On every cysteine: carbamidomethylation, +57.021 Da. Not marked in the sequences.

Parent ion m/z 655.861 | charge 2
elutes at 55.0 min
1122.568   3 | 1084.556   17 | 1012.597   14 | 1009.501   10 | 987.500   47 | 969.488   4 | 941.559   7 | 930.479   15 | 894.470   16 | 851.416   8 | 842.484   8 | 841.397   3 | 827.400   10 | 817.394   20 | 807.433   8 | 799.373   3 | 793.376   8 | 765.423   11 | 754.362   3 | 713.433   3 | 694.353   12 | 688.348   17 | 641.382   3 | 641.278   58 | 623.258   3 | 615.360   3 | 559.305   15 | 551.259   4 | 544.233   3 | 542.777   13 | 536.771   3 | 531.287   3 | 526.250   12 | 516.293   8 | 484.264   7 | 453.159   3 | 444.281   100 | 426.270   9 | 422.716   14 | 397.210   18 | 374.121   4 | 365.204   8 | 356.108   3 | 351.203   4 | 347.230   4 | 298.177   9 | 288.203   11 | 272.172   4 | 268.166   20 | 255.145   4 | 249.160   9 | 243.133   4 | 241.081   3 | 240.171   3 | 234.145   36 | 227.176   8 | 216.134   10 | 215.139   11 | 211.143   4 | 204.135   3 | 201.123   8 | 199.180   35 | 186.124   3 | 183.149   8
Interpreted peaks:
y2 +SK: 234.145
y3 +L: 347.230
y4 +P: 444.281
y5 +D: 559.305
y6 +E: 688.348
y7 +E: 817.394
y8 +L: 930.479
y9 +G: 987.500
y10 +P: 1084.556
y10²⁺: 542.777
b2 +LL: 227.176
y2-H2O: 216.134
y4-H2O: 426.270
y9-H2O: 969.488
a2: 199.180
internal-LP-CO: 183.149
internal-LS: 201.123
internal-LP: 211.143
internal-LE-CO: 215.139
internal-LE: 243.133
internal-LPG: 268.166
internal-PLS: 298.177
internal-EED-H2O: 356.108
internal-EED: 374.121
internal-PGLE: 397.210
internal-PGLEE: 526.250
internal-PGLEED: 641.278
Best match: LLPGLEEDPLSK
Match probability: 90%
Mods: none | Explained intensity: 68% | Protein: Mitochondrial carrier protein (LMXM_29_2240, E9B0Z7) | Observed mass: 1309.707 Da | Residues the ladder does not order: S11-K12

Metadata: The sample was prepared from Leishmania mexicana MHOM/GT/2001/U1103. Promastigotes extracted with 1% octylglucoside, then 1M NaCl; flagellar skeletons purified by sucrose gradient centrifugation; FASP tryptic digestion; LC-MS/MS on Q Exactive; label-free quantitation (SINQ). Experimental condition: strain: MHOM/GT/2001/U1103 Cas9 T7; material: flagellar skeletons (axonemes) of promastigotes; genotype: parental (Cas9 T7); extract: detergent- and salt-insoluble flagellar skeleton fraction. The enzyme used for digestion was trypsin. Acquired on Q Exactive with HCD.